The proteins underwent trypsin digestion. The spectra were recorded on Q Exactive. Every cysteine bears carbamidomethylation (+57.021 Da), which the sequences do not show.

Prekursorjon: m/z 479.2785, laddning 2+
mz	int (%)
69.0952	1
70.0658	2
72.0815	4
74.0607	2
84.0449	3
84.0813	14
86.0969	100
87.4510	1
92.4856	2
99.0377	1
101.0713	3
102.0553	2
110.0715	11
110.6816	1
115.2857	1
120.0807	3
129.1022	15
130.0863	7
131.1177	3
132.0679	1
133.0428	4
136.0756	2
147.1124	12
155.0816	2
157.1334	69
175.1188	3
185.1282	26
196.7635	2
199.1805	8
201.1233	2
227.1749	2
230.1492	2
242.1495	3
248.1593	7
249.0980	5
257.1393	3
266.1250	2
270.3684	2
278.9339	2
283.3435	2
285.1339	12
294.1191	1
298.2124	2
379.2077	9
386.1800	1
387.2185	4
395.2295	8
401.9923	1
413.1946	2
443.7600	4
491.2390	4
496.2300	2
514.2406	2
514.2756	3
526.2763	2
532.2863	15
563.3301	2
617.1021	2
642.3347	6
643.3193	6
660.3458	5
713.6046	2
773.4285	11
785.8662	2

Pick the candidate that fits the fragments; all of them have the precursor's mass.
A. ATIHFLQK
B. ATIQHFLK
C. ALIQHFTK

Choice C (ALIQHFTK).

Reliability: firm, 99%
Annotated peaks:
imm L/I: 86.0969
a(2): 157.1334
b(2): 185.1282
y(4): 532.2863
y(1)-H2O: 129.1022
imm K-NH3: 84.0813
y(1): 147.1124
internal HF: 285.1339
y(6): 773.4285
imm H: 110.0715
internal IQH: 379.2077
internal LI-CO: 199.1805
y(3): 395.2295
y(1)-NH3: 130.0863
y(2): 248.1593
y(5)-NH3: 643.3193
y(5)-H2O: 642.3347
y(5): 660.3458
y(7)++: 443.7600
y(6)++: 387.2185
internal HF-CO: 257.1393
internal IQ: 242.1495
y(4)-H2O: 514.2756
imm F: 120.0807
imm Q: 101.0713
imm Q-NH3: 84.0449
internal QH: 266.1250
internal QHFT: 514.2406
b(5): 563.3301
y(2)-H2O: 230.1492
internal IQHF: 526.2763
internal LI: 227.1749
imm T: 74.0607
internal QHF: 413.1946
b(3): 298.2124
internal HFT: 386.1800